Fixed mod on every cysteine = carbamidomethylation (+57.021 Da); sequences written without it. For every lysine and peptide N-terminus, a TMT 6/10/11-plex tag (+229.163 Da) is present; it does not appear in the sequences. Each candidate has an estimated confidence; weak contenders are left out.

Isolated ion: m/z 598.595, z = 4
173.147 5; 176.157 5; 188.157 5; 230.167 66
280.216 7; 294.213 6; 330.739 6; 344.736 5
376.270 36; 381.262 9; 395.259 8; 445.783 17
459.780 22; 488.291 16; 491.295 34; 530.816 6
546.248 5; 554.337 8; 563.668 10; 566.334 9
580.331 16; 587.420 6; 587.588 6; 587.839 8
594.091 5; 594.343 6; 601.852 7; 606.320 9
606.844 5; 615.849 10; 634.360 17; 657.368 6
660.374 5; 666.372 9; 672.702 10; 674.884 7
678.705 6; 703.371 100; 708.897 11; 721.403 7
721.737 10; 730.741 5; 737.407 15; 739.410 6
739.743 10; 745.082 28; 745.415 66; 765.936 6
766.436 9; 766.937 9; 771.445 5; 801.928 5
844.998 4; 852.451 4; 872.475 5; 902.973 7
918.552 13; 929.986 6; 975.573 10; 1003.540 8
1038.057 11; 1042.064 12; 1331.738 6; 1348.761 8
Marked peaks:
703.371 → y4+
230.167 → whole tag
376.270 → y1+
491.295 → y2+
459.780 → b4++
634.360 → b12+++
580.331 → b7++
488.291 → b5++
737.407 → y10++
918.552 → b4+
708.897 → y9++
672.702 → b13+++
615.849 → b8++
563.668 → b10+++
975.573 → b5+
666.372 → b9++
606.320 → y3+
395.259 → b3++
902.973 → y13++
530.816 → y5++
587.420 → b1+
657.368 → b9-H2O++
294.213 → b1++
594.343 → precursor-NH3++++
1331.738 → b9+
660.374 → y8++
594.091 → precursor-H2O++++
344.736 → b2++
801.928 → y11++
606.844 → b8-H2O++
844.998 → b10++
852.451 → y12++
Putative peptide: KTTEGPSATKPDDK
Assignment confidence: 99%
Could also be: none found
Explained intensity: 60%
Bonds covered: 13 of 13
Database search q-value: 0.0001
Protein match: Microtubule-associated protein 6 (Map6, Q7TSJ2)
Taxon: Mus musculus
Stretches of unproven order: none

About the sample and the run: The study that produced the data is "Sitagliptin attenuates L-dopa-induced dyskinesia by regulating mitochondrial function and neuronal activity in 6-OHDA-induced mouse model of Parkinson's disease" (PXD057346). Material from Mus musculus was analysed. Experimental condition: run type: fraction series; material: striatum; mixed conditions: vehicle + L-dopa and sitagliptin + L-dopa; fraction: fraction 01. For digestion, trypsin was used. Mass spectrometer: Orbitrap Exploris 240. Fragmentation method: HCD.